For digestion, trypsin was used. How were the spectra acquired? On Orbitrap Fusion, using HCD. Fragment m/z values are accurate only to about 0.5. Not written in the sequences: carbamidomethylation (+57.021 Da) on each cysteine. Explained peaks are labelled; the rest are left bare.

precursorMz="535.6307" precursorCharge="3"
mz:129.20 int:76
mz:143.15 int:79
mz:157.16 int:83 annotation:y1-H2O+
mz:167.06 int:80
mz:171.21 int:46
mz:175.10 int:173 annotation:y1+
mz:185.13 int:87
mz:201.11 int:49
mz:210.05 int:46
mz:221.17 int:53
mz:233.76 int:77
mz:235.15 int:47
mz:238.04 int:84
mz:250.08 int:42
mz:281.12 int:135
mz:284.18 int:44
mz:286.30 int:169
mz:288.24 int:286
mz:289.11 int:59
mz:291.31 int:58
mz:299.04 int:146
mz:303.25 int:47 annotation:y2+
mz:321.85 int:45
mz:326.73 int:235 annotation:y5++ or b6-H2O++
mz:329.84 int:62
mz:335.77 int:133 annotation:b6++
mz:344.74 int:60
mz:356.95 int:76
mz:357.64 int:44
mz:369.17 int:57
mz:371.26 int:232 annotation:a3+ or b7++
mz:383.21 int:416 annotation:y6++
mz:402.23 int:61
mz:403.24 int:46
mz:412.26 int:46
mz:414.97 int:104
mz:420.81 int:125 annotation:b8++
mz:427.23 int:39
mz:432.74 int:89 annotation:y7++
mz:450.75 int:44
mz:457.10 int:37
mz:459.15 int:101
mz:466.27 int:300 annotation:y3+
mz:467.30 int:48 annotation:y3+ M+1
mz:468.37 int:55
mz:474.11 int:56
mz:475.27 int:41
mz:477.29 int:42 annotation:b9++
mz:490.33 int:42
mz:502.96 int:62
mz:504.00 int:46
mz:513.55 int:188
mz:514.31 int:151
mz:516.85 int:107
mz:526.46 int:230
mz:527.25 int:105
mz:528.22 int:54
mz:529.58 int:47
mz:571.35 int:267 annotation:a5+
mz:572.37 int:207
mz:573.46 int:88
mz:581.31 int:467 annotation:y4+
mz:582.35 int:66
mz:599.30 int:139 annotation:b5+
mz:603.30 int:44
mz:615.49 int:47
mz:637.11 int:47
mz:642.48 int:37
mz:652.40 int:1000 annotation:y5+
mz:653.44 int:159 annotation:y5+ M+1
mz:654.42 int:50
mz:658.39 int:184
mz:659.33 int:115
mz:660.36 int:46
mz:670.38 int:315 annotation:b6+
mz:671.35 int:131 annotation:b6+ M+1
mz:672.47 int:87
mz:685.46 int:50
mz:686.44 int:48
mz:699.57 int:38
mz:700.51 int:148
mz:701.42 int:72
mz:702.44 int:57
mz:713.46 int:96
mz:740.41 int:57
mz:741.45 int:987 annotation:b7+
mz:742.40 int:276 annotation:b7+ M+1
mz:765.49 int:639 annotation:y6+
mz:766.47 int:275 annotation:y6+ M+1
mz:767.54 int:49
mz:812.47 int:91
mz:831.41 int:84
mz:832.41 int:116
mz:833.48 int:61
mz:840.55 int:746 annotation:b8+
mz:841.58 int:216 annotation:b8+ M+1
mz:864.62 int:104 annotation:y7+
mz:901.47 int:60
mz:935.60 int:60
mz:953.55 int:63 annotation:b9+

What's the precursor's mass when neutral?
The expression (m/z − 1.00728) × 3 evaluates to 1603.870 Da.

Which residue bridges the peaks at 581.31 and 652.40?
Observed 71.09, residue mass 71.04, matched to alanine (A).

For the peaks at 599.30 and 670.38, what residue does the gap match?
The difference is 71.08, which corresponds to alanine (A), residue mass 71.04.

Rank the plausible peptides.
{"LREEAAAVLADYKR": "99%"}

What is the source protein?
ATP synthase subunit b 1 (atpF1, A9VYW7), residues 50 to 63.

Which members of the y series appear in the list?
y1, y2, y3, y4, y5, y6 and y7.